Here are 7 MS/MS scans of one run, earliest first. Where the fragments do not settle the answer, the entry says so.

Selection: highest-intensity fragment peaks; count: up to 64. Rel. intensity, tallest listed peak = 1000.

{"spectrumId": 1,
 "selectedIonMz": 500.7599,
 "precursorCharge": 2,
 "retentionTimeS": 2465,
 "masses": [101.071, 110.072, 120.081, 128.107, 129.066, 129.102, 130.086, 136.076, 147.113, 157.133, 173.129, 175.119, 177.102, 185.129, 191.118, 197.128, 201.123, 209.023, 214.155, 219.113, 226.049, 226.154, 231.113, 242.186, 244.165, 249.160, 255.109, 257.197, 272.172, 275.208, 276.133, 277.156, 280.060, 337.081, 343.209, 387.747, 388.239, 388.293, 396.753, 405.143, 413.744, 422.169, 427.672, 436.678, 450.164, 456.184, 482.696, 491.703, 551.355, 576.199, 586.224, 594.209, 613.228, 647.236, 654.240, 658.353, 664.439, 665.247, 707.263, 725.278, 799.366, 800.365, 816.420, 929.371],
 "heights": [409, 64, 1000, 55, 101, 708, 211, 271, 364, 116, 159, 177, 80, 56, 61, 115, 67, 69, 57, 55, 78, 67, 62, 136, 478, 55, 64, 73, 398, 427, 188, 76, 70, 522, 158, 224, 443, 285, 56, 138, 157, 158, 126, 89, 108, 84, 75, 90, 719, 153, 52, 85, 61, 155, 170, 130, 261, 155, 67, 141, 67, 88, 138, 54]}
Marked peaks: imm Q = 101.071; y_1-18 = 129.102; y_1-17 = 130.086; imm Y = 136.076; y_1 = 147.113; b_2 = 209.023; y_2-18 = 257.197; y_2 = 275.208; b_3 = 337.081; y_6-17(2+) = 388.239; y_3 = 388.293; y_6(2+) = 396.753; a_4 = 422.169; b_4 = 450.164; y_4 = 551.355; b_5 = 613.228; y_5 = 664.439
Peptide candidates:
1. GC(+47.98)QIYLKK (probable)
Calculated monoisotopic mass: 999.5059 Da
Protein: Glutamyl aminopeptidase (Enpep, P16406)
Protein's organism: Mus musculus

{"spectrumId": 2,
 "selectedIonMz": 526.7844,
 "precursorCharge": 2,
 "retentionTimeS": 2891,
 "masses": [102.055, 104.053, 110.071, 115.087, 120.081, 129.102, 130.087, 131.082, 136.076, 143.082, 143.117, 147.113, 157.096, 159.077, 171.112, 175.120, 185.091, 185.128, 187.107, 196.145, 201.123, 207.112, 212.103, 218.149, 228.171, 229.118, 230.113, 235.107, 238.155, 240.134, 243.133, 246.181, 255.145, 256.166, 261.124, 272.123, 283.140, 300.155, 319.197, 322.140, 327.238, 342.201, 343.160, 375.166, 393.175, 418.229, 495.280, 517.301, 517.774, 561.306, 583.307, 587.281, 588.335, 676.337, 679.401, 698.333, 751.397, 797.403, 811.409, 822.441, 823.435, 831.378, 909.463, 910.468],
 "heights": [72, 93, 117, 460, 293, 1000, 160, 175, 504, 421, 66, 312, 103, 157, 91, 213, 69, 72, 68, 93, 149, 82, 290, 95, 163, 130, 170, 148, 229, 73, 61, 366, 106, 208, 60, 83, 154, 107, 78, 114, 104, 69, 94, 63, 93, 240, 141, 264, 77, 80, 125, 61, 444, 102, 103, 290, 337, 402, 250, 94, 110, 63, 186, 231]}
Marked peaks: a_1 = 129.102; y_1-17 = 130.087; imm Y = 136.076; y_1 = 147.113; b_1 = 157.096; y_2-17 = 201.123; y_2 = 218.149; a_2 = 228.171; b_2-18 = 238.155; b_2 = 256.166; y_3 = 319.197; a_3 = 327.238; prec-18(2+) = 517.774; y_5 = 583.307; y_6 = 698.333; y_7 = 797.403
Peptide candidates:
1. (+27.99)-KVVDYTTAK (possible)
2. K(+27.99)VVDYTTAK (unlikely)
The doubt is over which residue is modified.
Protein: Ras-related protein Rab-1A (Rab1a, P62821)
Protein's organism: Mus musculus

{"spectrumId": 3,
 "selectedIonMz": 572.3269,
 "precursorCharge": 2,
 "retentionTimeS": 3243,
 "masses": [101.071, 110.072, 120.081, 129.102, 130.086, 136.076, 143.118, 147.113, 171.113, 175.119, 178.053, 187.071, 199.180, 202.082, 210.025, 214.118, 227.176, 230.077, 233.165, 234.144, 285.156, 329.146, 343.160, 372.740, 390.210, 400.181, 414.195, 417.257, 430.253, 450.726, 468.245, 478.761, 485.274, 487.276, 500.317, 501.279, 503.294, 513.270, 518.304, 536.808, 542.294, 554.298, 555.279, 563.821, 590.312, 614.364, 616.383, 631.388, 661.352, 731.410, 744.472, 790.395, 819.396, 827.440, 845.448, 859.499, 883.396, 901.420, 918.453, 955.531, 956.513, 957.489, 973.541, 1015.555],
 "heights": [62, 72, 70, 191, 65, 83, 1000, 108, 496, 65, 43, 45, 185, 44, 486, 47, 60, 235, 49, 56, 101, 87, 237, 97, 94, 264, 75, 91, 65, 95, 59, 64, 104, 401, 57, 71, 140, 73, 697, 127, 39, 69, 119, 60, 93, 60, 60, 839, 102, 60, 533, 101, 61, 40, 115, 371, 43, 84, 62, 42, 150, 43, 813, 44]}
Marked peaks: y_1-18 = 129.102; y_1-17 = 130.086; a_2 = 143.118; y_1 = 147.113; b_2 = 171.113; int. LI-28 = 199.180; int. ND-28 = 202.082; int. VN = 214.118; int. LI = 227.176; int. ND = 230.077; b_3 = 285.156; int. VND = 329.146; int. NDL = 343.160; y_6(2+) = 372.740; b_4 = 400.181; y_3 = 417.257; y_7(2+) = 430.253; y_8-17(2+) = 478.761; a_5 = 485.274; y_8(2+) = 487.276; y_4-17 = 501.279; b_5 = 513.270; y_4 = 518.304; y_9(2+) = 536.808; y_5-17 = 614.364; y_5 = 631.388; y_6 = 744.472; y_7 = 859.499; y_8-18 = 955.531; y_8-17 = 956.513; y_8 = 973.541
Peptide candidates:
1. AVNDLITNRK (confident)
Calculated monoisotopic mass: 1142.6408 Da
Protein: Carboxylesterase 1F (Ces1f, Q91WU0)
Protein's organism: Mus musculus

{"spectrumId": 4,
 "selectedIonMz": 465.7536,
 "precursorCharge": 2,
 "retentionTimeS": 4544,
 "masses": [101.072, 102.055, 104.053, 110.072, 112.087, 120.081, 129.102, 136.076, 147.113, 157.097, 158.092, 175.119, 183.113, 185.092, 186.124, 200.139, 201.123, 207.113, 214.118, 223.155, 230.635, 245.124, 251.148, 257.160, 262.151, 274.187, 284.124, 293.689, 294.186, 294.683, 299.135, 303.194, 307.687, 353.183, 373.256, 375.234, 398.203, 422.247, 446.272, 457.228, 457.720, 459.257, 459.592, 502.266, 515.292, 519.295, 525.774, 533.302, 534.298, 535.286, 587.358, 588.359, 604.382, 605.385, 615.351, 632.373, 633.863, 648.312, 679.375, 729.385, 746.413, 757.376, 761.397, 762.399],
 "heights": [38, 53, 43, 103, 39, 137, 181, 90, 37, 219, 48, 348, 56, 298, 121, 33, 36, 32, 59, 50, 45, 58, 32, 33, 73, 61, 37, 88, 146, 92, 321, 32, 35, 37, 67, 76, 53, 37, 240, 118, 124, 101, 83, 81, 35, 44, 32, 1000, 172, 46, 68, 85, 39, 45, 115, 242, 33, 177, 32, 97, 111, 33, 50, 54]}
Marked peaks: imm R-17 = 112.087; a_2 = 157.097; y_1-17 = 158.092; y_1 = 175.119; int. LS-18 = 183.113; b_2 = 185.092; int. VN-28 = 186.124; int. LS = 201.123; int. VN = 214.118; y_2-17 = 245.124; y_2 = 262.151; b_3 = 299.135; y_6-18(2+) = 307.687; y_3 = 375.234; b_4 = 398.203; y_4 = 446.272; y_5-18 = 515.292; y_5 = 533.302; y_6-17 = 615.351; y_6 = 632.373; y_7-17 = 729.385; y_7 = 746.413
Peptide candidates:
1. (+27.99)-GVNVSALSR (probable)
Calculated monoisotopic mass: 929.4930 Da
Protein: V-type proton ATPase catalytic subunit A (Atp6v1a, P50516)
Protein's organism: Mus musculus

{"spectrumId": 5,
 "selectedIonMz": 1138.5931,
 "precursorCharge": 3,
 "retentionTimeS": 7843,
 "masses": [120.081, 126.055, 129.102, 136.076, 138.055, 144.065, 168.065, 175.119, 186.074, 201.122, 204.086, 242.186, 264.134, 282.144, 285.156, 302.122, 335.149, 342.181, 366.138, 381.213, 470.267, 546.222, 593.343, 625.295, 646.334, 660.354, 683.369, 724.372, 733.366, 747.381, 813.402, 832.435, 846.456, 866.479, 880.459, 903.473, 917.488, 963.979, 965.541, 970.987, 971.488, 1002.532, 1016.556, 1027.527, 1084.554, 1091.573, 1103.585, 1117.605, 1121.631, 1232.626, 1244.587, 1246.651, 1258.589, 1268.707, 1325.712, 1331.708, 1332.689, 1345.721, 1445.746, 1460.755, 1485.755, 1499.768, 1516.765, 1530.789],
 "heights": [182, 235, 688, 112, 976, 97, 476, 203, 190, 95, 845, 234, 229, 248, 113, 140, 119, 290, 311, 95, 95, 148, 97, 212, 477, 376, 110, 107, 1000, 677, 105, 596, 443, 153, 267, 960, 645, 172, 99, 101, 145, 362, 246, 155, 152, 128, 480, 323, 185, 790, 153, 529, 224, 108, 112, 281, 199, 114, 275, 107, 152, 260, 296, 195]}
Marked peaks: -
Peptide candidates: no peptide assigned

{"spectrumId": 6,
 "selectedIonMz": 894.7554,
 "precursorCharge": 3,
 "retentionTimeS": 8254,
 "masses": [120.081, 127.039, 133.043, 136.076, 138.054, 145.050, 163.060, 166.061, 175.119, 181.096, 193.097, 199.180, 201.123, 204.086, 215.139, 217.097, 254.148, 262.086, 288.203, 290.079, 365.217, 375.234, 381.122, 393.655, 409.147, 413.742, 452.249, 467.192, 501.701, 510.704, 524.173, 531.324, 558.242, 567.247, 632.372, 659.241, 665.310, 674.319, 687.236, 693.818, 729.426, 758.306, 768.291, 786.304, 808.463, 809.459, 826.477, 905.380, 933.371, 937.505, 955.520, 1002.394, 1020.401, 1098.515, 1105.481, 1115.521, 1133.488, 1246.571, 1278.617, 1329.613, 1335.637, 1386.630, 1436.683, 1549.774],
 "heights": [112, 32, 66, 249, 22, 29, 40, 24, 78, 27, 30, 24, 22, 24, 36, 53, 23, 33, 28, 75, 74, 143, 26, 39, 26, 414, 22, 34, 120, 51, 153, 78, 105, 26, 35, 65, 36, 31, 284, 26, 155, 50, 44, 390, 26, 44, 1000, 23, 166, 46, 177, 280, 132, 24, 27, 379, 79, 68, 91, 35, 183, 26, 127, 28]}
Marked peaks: imm F = 120.081; imm C(cam) = 133.043; imm Y = 136.076; b_1 = 166.061; y_1 = 175.119; int. SL = 201.123; int. LT = 215.139; int. C(+57.02)E-28 = 262.086; y_2 = 288.203; int. C(+57.02)E = 290.079; y_7(2+) = 365.217; y_3 = 375.234; int. GYC(+57.02) = 381.122; b_7(2+) = 393.655; b_4 = 409.147; y_8(2+) = 413.742; int. PPTGV = 452.249; b_8(2+) = 467.192; b_9-18(2+) = 501.701; b_9(2+) = 510.704; b_5 = 524.173; y_5 = 531.324; b_10-18(2+) = 558.242; b_10(2+) = 567.247; y_6 = 632.372; a_6 = 659.241; b_12-18(2+) = 665.310; b_12(2+) = 674.319; b_6 = 687.236; b_13-18(2+) = 693.818; y_7 = 729.426; a_7 = 758.306; b_7-18 = 768.291; b_7 = 786.304; y_8-18 = 808.463; y_8 = 826.477; a_8 = 905.380; b_8 = 933.371; y_9-18 = 937.505; y_9 = 955.520; b_9-18 = 1002.394; b_9 = 1020.401; y_10-17 = 1098.515; b_10 = 1133.488; b_11 = 1246.571; y_11 = 1278.617; b_12-18 = 1329.613; y_12 = 1335.637; b_13-18 = 1386.630; y_13 = 1436.683; y_14 = 1549.774
Peptide candidates:
1. (+27.99)-HGGEDYVFSLLTGYC(+57.02)EPPTGVSLR (probable)
Calculated monoisotopic mass: 2681.2432 Da
Protein: Cytochrome c1, heme protein, mitochondrial (Cyc1, Q9D0M3)
Protein's organism: Mus musculus

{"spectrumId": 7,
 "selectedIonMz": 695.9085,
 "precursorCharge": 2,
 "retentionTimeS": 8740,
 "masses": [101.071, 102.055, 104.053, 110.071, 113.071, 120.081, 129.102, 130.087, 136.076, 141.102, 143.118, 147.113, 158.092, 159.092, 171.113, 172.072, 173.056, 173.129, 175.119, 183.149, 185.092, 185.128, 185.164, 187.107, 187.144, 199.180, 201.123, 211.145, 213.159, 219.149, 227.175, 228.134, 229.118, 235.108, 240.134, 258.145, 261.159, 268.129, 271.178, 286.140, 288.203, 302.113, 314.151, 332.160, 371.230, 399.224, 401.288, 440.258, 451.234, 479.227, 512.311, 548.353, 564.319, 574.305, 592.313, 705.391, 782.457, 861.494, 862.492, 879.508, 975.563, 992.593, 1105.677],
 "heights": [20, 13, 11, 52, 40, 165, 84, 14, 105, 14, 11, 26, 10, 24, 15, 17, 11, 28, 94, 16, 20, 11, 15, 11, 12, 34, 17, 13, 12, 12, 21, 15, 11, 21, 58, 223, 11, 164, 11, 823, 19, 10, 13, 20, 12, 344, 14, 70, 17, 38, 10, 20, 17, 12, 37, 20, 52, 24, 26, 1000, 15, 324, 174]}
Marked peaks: imm F = 120.081; y_1-17 = 158.092; b_2 = 173.056; int. SI-28 = 173.129; y_1 = 175.119; int. LP-28 = 183.149; int. PS = 185.092; int. II-28 = 199.180; int. SI = 201.123; int. LP = 211.145; int. II = 227.175; int. SF = 235.108; a_3 = 258.145; int. FI = 261.159; b_3-18 = 268.129; y_2-17 = 271.178; b_3 = 286.140; y_2 = 288.203; int. PSF-18 = 314.151; int. PSF = 332.160; a_4 = 371.230; b_4 = 399.224; y_3 = 401.288; y_7(2+) = 440.258; int. PSFF = 479.227; b_5 = 512.311; y_4 = 548.353; int. PSFFI = 592.313; y_6 = 782.457; y_7-18 = 861.494; y_7 = 879.508; y_8-17 = 975.563; y_8 = 992.593; y_9 = 1105.677
Peptide candidates:
1. (+27.99)-GSIILPSFFILR (probable)
Calculated monoisotopic mass: 1389.8020 Da
Protein: Solute carrier organic anion transporter family member 1A6 (Slco1a6, Q99J94)
Protein's organism: Mus musculus

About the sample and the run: Source species: Mus musculus. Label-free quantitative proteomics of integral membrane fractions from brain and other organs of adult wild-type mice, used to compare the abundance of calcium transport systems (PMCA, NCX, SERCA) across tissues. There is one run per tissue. Sample conditions: genotype: wild type; material: kidney; extract: integral membrane fraction (carbonate-extracted); time: adult. Enzyme used for proteolysis: trypsin.